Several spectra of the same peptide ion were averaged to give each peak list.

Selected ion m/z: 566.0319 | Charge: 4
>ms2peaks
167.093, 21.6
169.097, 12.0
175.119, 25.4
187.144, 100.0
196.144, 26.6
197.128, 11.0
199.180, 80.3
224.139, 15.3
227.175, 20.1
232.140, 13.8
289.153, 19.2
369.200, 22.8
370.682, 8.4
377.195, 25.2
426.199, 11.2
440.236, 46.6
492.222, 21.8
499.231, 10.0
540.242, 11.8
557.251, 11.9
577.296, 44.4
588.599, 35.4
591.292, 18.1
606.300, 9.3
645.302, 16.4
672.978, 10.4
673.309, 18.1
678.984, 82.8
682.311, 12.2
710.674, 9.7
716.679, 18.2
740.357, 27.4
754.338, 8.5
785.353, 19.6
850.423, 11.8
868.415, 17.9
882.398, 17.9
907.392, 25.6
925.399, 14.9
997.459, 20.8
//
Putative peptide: LLTGIH[+57.0215]NEDTIEQYHAHGR
Confidence in the match: 95%
Modifications: carbamidomethylation on H6 | Molecular formula: C97H149N31O32 | Calculated monoisotopic mass: 2260.0985 Da | Share of listed intensity explained: 60%
Interpreted peaks: y(17)^3+ (678.98) | a(2) (199.18) | y(4) (440.24) | y(5) (577.30) | y(14)^3+ (588.60) | y(6) (740.36) | y(1) (175.12) | y(3) (369.20) | y(8) (997.46) | b(2) (227.18) | y(13)^2+ (785.35) | y(5)^2+ (289.15) | y(18)^3+ (716.68) | y(7) (868.42) | y(14)^2+ (882.40) | y(16)^3+ (645.30) | y(2) (232.14) | y(7)-NH3^2+ (426.20) | y(8)^2+ (499.23) | y(10)^2+ (606.30) | y(6)^2+ (370.68)

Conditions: Organism: Escherichia coli. Fragmentation by HCD.